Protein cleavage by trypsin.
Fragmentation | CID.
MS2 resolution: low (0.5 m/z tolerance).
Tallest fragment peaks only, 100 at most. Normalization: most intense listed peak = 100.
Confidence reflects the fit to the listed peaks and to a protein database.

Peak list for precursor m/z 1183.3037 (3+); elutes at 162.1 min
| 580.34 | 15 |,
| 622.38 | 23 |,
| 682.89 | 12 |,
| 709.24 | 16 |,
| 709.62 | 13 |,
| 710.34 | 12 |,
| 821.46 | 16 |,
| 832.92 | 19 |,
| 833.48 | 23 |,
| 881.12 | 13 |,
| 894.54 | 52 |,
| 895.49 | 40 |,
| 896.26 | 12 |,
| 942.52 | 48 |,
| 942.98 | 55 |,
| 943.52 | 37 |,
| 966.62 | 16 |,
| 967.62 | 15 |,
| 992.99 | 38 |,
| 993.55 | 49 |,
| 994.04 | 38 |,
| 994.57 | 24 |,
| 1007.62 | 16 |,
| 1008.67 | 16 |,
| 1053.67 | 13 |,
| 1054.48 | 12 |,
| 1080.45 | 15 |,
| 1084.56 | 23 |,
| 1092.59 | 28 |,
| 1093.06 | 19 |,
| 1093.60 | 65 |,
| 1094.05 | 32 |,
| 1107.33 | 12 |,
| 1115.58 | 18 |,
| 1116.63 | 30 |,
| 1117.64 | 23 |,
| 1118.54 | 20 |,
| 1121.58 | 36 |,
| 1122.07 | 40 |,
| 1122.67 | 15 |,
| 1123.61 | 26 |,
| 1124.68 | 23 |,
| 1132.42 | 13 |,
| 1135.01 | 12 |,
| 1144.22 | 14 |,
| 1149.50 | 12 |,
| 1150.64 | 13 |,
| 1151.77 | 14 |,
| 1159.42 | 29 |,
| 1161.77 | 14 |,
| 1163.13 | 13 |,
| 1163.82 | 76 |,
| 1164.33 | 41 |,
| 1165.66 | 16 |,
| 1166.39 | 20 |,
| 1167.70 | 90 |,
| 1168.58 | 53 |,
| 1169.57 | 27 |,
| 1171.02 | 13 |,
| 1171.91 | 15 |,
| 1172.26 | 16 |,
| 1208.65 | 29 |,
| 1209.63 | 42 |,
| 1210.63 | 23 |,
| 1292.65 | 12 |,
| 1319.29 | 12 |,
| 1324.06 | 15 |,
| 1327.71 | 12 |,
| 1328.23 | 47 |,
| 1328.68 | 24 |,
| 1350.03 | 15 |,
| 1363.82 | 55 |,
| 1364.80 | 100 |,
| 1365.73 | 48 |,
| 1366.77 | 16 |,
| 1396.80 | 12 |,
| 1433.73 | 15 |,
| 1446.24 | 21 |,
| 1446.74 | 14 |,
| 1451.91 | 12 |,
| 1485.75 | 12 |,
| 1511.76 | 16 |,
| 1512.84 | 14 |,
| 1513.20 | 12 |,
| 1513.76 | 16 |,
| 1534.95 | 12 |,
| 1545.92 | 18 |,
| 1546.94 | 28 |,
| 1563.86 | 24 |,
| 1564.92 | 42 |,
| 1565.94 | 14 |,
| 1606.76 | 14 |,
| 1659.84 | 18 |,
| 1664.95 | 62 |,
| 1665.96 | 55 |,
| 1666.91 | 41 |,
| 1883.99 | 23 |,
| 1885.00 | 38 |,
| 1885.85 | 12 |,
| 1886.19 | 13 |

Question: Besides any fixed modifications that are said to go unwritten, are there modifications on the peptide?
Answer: Yes, it is modified: a TMTpro tag on the N-terminus and a TMTpro tag on K28.

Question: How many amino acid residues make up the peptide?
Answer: 28 residues in total.

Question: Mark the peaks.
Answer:
580.34 → y2
622.38 → b3
709.62 → b4 or y3
894.54 → y5
942.98 → y14(2+)
966.62 → b7
992.99 → y15(2+)
1007.62 → y6
1053.67 → b8
1093.06 → y17(2+) or b18(2+)
1121.58 → y7
1150.64 → b9-17
1161.77 → b20-18(2+)
1167.70 → b9
1168.58 → b9 iso1
1171.02 → b20(2+)
1208.65 → y8
1327.71 → b23(2+)
1363.82 → b11
1364.80 → y10
1365.73 → y10 iso1
1511.76 → y11
1512.84 → y11 iso1
1545.92 → b13-18
1546.94 → b13-17
1563.86 → b13
1664.95 → b14
1665.96 → b14 iso1
1883.99 → y14

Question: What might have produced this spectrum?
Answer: (tmtpro)-FGLSSGLSNPVSLTPFQFGVSNLGQEEK(tmtpro) (prob. 0.99)

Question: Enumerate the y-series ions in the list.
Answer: y2, y5, y6, y7, y8, y10, y11, y14 and y15.

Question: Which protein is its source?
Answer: Nuclear pore complex protein Nup153 (NUP153, P49790), residues 983 to 1010.

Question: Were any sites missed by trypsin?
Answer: None.

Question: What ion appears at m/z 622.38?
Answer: mz=622.38; ion=b3; description=the first 3 residues (FGL), charge 1+